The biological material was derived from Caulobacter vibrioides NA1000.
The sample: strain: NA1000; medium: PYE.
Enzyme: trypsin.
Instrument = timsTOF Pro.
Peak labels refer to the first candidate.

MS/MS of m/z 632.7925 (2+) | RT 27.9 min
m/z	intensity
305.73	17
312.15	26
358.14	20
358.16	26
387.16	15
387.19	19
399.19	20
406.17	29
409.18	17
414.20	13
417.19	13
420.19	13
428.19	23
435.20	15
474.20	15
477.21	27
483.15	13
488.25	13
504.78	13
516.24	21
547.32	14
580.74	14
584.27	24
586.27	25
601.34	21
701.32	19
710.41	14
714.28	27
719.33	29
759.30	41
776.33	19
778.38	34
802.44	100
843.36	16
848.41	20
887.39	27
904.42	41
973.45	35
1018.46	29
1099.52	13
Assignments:
- b4+, 387.19
- b7+ +FNA, 719.33
- b9+ +NA, 904.42
- b10+ +N, 1018.46
- y4-H2O+, 414.20
- b3-H2O+, 312.15
- b5-H2O+, 516.24
- b7-H2O+, 701.32
- b9-NH3+, 887.39
- b11-H2O+, 1099.52
Peptide candidates: {"EISGFNANANVE": "moderate"}